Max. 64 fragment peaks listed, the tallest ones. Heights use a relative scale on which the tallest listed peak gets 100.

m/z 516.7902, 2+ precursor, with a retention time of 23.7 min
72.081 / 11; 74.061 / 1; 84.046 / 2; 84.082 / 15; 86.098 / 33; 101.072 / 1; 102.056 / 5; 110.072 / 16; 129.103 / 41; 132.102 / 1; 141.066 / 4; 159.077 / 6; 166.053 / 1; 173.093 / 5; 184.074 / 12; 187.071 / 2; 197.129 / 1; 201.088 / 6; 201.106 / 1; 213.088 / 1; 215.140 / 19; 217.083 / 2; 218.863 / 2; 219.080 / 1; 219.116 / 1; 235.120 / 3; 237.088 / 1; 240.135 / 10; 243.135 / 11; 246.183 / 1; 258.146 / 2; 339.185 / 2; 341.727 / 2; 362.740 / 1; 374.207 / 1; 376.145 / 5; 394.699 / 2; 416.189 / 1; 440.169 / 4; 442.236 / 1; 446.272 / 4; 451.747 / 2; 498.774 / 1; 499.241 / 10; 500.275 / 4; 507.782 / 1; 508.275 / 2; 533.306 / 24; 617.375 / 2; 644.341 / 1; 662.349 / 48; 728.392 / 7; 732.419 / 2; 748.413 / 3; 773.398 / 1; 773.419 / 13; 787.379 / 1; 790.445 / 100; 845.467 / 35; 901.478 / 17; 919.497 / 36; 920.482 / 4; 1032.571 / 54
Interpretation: IEKESARSI
Confidence: highly likely, 95%
Could also be: none
Modifications: none; Formula: C43H77N13O16; Error: +4.6 ppm; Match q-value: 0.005; From protein: Calcineurin B homologous protein 3 (TESC, Q96BS2); Protein's organism: Homo sapiens; Stretches of unproven order: I1-E2, A6-S8
Ions assigned: 132.102 -> y1 | 446.272 -> y4 | 533.306 -> y5 | 662.349 -> y6 | 790.445 -> y7 | 243.135 -> b2 | 500.275 -> b4 | 901.478 -> b8 | 644.341 -> y6-H2O | 773.419 -> y7-NH3 | 442.236 -> b8-H2O(2+) | 215.140 -> a2 | 507.782 -> prec-H2O(2+) | 508.275 -> prec-NH3(2+) | 1032.571 -> prec | 141.066 -> internal-SA-H2O | 159.077 -> internal-SA | 217.083 -> internal-ES | 240.135 -> internal-EK-H2O | 258.146 -> internal-EK | 84.046 -> Imm-E-H2O | 84.082 -> Imm-K-NH3 | 86.098 -> Imm-L/I | 102.056 -> Imm-E

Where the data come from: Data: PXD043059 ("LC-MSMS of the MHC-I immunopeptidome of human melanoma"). The biological source of the sample is Homo sapiens. The peptides under study were measured in the absence of a protease digestion step. The instrument in this experiment was orbitrap.